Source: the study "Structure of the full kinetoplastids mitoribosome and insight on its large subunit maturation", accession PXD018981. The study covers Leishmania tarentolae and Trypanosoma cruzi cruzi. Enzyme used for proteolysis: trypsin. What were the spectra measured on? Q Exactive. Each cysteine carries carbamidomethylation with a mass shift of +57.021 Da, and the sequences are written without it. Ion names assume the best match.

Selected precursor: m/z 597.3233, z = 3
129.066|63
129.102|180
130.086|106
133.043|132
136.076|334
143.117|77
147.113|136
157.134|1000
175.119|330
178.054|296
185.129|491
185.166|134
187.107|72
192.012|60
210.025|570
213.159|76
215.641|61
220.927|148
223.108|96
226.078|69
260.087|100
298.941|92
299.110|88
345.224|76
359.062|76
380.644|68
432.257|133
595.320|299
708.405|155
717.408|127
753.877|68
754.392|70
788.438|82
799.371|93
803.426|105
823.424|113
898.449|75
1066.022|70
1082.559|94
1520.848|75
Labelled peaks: {"129.066": "int. GA", "136.076": "immonium Y", "157.134": "a2", "175.119": "y1", "185.129": "b2", "185.166": "int. LV-CO", "213.159": "int. LV", "345.224": "y3", "432.257": "y4", "595.320": "y5", "708.405": "y6", "803.426": "y15^2+", "823.424": "y7", "1082.559": "b11"}
Interpretation: ALVGARAEAQDLYSGLR (0.99)
Elemental formula: C77H128N24O25; Theoretical neutral mass: 1788.9482 Da; Explained intensity: 52%; Bonds covered: 7 of 16; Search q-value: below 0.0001; Source protein: Uncharacterized protein (LtaPh_3001100, A0A640KMV1); Measured neutral mass: 1788.948 Da; Residues the ladder does not order: A1-L2, V3-Q10, G15-L16